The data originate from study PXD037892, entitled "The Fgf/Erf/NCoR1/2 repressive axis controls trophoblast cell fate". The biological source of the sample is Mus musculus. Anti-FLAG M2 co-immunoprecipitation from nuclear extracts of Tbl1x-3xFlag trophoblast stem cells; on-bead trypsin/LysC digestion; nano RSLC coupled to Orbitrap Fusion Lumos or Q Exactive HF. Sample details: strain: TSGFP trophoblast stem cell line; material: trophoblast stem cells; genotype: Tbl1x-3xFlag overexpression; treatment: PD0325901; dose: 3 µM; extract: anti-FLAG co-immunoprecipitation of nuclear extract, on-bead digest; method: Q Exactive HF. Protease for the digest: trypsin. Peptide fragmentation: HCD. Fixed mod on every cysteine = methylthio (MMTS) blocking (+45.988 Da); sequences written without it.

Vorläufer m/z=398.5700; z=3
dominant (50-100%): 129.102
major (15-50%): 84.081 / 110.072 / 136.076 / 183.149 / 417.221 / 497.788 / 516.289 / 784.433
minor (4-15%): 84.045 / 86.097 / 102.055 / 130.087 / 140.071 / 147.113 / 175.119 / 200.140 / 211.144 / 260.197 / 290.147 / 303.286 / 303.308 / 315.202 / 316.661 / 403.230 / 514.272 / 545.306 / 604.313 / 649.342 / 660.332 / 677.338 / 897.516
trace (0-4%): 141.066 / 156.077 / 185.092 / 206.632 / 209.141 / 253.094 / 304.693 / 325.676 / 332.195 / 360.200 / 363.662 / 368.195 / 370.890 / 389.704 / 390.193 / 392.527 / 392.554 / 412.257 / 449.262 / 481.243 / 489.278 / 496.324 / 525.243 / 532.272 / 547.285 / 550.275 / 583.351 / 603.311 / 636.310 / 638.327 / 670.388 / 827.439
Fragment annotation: 129.102 (y1-H2O), 110.072 (imm H), 84.081 (imm K-NH3), 784.433 (y7), 497.788 (y9²⁺), 86.097 (imm L/I), 147.113 (y1), 130.087 (y1-NH3), 897.516 (y8), 260.197 (y2), 200.140 (b2), 670.388 (y6), 636.310 (PLNSSH internal), 583.351 (y5), 332.195 (y9³⁺), 489.278 (y9-NH3²⁺), 496.324 (y4), 449.262 (y8²⁺)
Candidate sequences:
  AKPLNSSHVLK (confidence 99%)
Modifications: none
Elemental formula: C53H92N16O15
Calculated monoisotopic mass: 1192.6928 Da
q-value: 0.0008
Taxon: Mus musculus